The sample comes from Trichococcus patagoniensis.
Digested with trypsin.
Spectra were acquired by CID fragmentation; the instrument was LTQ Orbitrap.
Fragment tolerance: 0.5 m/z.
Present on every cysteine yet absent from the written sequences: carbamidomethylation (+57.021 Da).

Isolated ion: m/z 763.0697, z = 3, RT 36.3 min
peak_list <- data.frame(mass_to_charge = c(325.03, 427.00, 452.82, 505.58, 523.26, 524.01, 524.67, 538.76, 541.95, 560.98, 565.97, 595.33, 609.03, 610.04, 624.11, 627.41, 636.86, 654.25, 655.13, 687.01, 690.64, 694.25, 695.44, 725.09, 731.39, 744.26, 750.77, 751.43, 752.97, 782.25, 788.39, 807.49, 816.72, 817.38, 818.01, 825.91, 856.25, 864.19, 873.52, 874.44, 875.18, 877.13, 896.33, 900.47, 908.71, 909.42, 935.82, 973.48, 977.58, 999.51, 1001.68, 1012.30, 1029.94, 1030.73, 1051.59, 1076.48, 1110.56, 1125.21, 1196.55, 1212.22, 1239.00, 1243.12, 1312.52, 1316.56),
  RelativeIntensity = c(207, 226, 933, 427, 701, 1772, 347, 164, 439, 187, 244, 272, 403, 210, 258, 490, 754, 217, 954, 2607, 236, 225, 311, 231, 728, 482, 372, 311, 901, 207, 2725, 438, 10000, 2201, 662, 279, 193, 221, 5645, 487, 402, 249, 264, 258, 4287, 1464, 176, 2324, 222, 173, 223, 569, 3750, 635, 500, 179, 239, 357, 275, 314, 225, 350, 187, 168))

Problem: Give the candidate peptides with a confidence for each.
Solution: EVLEAIGADTVILPEKETGM(ox)R
Posterior probability: 99%

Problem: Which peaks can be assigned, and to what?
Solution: 595.33 -> y_10 2+ | 655.13 -> b_6 | 752.97 -> y_13 2+ | 788.39 -> y_14 2+ | 816.72 -> y_15 2+ | 873.52 -> y_16 2+ | 908.71 -> y_17 2+ | 973.48 -> y_18 2+ | 999.51 -> b_10 | 1029.94 -> y_19 2+ | 1076.48 -> y_9